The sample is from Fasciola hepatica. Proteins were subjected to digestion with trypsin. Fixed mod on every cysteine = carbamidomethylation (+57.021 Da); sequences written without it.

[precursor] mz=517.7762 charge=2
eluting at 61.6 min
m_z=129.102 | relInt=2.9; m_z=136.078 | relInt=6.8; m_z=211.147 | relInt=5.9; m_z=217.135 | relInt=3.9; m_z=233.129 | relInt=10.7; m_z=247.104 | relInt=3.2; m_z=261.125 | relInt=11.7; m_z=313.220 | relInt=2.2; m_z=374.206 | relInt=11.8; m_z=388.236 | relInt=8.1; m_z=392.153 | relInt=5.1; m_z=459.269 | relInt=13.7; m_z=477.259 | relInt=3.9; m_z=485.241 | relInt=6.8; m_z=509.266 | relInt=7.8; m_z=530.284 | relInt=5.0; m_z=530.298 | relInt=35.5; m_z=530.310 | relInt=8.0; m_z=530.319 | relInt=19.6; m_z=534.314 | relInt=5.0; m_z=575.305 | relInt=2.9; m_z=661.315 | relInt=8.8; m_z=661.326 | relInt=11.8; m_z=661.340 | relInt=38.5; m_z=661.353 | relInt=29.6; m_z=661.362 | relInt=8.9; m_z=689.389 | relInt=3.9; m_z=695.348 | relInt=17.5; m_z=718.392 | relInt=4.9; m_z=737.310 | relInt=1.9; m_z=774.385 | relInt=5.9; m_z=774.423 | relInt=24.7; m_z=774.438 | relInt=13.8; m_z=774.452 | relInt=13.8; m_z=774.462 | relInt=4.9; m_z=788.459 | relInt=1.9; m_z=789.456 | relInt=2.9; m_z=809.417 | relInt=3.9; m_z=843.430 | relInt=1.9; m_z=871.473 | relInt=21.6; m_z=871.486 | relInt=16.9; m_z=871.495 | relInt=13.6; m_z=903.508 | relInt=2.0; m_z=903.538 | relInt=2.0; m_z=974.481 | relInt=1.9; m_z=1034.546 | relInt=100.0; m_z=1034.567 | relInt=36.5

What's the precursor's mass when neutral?
1033.538 Da; that is (m/z − 1.00728) times 2.

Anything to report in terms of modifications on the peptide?
The answer is no.

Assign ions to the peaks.
136.078 imm. Y, 233.129 a2, 261.125 b2, 374.206 b3, 388.236 y3, 459.269 y4, 509.266 precursor-NH3++, 530.310 y5, 661.340 y6, 774.423 y7, 871.486 y8, 1034.546 precursor

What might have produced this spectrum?
YPLMAAVNR (very high)

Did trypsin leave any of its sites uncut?
No missed sites.